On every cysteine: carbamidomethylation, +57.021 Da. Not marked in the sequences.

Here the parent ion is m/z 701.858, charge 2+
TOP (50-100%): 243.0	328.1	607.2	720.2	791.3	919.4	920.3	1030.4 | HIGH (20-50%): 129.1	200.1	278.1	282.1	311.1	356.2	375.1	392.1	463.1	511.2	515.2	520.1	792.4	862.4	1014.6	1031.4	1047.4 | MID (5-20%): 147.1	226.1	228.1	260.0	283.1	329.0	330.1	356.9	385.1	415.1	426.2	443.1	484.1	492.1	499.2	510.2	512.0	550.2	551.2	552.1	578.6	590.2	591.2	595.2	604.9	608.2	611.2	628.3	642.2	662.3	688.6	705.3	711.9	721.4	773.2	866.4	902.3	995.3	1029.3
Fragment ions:
y1 +K 147.1
y2 +M 278.1
y3 +N 392.1
y4 +A 463.1
y5 +G 520.1
y6 +S 607.2
y7 +L 720.2
y8 +A 791.3
y9 +A 862.4
y10 +G 919.4
y11 +Q 1047.4
b3 +GAN 243.0
b4 +L 356.2
b5 +Q 484.1
y2-H2O 260.0
y3-NH3 375.1
y6-NH3 590.2
y10-NH3 902.3
y11-NH3 1030.4
b7-NH3 595.2
b10-NH3 866.4
a4 328.1
b2 or y1-H2O 129.1
y6 M+1 608.2
y7 M+1 721.4
y8 M+1 792.4
y10 M+1 920.3
y11-NH3 M+1 1031.4
Best candidate: GANLQGAALSGANMK
Probability: 0.99
Modified residues: none; Elemental formula: C57H99N19O20S; Calculated monoisotopic mass: 1401.7034 Da; Explained intensity: 63%; Cleavages seen: 12 of 14; Protein match: Pentapeptide repeat (Tery_4112, Q10XA4); Precursor neutral mass: 1401.701 Da; Order taken from the database: G1-N3

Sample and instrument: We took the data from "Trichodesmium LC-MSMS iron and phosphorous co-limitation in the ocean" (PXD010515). Sampled organism(s): Trichodesmium erythraeum IMS101. Experimental condition: strain: IMS101. For digestion, trypsin was used. Recorded on Orbitrap Fusion. Fragments were measured at unit resolution, so match them within 0.5 m/z.